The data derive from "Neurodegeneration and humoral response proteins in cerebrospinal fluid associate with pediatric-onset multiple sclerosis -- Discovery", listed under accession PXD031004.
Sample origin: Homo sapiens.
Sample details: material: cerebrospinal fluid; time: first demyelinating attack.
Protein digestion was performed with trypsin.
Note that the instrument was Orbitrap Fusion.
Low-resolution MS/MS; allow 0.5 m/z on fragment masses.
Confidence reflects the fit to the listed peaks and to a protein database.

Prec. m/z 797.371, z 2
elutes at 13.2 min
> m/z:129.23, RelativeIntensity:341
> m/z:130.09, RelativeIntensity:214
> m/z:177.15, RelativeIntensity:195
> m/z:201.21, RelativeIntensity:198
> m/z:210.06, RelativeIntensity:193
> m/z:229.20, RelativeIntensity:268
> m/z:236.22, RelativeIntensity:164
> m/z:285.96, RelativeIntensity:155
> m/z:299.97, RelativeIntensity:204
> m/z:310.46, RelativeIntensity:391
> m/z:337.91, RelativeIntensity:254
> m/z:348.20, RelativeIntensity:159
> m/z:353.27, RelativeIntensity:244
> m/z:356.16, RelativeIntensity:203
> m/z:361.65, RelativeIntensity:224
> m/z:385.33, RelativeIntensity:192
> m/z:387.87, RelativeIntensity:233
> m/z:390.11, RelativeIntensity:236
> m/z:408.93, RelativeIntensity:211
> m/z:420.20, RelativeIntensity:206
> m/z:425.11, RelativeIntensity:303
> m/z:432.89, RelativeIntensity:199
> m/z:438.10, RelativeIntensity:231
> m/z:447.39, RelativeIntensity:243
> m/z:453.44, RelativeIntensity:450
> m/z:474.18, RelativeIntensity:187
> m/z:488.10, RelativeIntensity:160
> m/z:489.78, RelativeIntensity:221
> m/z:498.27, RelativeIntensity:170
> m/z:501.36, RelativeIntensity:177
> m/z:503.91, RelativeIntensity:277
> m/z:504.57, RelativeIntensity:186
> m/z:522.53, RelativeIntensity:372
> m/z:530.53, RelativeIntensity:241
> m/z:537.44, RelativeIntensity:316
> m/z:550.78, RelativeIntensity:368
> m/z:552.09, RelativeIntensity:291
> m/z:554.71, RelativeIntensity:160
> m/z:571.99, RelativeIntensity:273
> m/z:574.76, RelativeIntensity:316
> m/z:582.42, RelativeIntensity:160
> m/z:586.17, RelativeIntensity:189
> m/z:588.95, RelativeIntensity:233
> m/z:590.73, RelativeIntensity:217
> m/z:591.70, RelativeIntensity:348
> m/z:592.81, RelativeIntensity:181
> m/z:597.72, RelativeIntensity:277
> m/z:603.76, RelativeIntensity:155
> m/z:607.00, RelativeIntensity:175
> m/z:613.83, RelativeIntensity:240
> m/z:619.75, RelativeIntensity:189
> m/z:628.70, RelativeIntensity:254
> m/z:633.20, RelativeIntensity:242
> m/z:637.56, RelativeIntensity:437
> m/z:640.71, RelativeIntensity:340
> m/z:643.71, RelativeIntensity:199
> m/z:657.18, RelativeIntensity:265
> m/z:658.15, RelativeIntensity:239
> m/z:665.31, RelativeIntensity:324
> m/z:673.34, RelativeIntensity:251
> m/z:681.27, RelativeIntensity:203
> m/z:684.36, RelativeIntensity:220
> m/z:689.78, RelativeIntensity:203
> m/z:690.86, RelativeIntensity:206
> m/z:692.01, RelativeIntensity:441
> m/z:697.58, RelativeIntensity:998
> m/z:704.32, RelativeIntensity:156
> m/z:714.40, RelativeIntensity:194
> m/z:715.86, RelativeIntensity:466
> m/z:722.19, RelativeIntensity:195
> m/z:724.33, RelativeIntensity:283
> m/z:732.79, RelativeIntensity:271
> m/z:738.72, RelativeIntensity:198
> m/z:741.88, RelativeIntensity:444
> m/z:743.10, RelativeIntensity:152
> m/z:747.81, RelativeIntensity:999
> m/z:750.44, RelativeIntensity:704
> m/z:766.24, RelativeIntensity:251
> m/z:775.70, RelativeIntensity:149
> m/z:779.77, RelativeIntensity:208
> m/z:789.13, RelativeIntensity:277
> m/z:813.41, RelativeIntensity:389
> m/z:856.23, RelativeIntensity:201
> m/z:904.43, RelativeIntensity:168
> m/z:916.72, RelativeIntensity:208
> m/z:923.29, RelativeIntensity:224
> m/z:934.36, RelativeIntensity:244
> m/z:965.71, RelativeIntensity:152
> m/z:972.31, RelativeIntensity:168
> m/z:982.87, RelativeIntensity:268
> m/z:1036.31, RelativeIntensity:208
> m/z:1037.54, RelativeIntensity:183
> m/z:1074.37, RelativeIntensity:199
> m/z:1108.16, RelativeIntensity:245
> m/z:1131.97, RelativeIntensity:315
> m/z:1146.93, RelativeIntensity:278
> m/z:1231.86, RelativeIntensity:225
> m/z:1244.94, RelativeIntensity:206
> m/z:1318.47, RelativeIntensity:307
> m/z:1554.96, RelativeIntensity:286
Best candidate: EAVEEPSSKDVM(+15.99)EK (95%)
Modifications: oxidation on M12
Protein's organism: Homo sapiens
Observed mass: 1592.727 Da
Assignments: 522.53 is y4 | 637.56 is y5 | 697.58 is y12^2+ | 201.21 is b2 | 1318.47 is b12 | 129.23 is y1-18 | 724.33 is b7-18 or b13^2+